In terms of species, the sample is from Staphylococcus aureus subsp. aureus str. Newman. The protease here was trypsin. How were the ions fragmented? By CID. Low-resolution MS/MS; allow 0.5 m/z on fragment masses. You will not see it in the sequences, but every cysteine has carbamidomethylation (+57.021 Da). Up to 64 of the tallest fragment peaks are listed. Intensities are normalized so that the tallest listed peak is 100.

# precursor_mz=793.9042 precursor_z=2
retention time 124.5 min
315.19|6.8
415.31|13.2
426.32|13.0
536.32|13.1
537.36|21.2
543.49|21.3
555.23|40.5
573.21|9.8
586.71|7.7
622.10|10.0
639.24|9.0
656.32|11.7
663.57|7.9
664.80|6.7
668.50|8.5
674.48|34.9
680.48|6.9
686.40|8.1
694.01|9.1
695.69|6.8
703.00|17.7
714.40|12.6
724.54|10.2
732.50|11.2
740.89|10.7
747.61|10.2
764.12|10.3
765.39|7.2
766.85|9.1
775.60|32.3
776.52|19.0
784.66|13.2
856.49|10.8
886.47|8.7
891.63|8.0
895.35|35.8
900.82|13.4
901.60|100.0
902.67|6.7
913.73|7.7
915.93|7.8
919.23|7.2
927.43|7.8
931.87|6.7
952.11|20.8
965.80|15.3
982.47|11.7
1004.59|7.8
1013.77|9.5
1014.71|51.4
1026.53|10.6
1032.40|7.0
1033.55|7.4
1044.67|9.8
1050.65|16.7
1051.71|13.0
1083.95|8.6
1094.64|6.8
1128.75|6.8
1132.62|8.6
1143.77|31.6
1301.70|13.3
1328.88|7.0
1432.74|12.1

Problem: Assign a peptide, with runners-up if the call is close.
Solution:
#1 EEGQEINLMQFIK[+8.0142] 99%

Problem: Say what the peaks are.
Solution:
m/z 415.31: y3
m/z 543.49: y4
m/z 674.48: y5
m/z 901.60: y7
m/z 1014.71: y8
m/z 1143.77: y9
m/z 1328.88: y11
m/z 573.21: b5
m/z 686.40: b6
m/z 1044.67: b9
m/z 1432.74: b12
m/z 426.32: b4-H2O
m/z 555.23: b5-H2O
m/z 1026.53: b9-H2O
m/z 1301.70: b11-H2O
m/z 902.67: y7 isotope

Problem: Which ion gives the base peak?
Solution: The signal at m/z 901.60 is annotated y7: the last 7 residues (NLMQFIK), charge 1+.

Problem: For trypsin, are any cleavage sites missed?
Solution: None.